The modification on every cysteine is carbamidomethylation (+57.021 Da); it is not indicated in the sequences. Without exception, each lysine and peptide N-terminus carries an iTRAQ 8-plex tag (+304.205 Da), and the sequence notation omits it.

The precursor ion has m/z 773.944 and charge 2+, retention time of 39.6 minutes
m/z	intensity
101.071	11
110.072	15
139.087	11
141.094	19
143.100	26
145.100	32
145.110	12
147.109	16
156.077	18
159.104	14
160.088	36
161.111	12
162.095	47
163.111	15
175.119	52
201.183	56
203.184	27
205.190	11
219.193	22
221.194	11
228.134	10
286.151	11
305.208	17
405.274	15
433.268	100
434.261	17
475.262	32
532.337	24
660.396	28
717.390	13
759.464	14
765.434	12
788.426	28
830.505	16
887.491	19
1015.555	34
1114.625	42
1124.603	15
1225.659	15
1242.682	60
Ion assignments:
- 101.07: imm Q
- 175.12: y1
- 228.13: VQ internal
- 286.15: y2-NH3
- 405.27: a1
- 433.27: b1
- 475.26: y4
- 532.34: b2
- 660.40: b3
- 717.39: y6
- 759.46: b4
- 765.43: precursor-NH3++
- 788.43: y7
- 830.51: b5
- 887.49: y8
- 1015.56: y9
- 1114.63: y10
Best candidate: QVQVALETAQR (0.99)
Elemental formula: C59[13C]7H115N20[15N]O21 | Cleavages seen: 7 of 10 | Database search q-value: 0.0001 | Source protein: Plectin (PLEC, Q15149) | Position in protein: 1699-1709 | Neutral mass: 1545.873 Da

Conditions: Organism of origin: Homo sapiens. Recorded for this sample: material: uterosacral ligament connective tissue. The digestion used trypsin. MS/MS acquired on Q Exactive.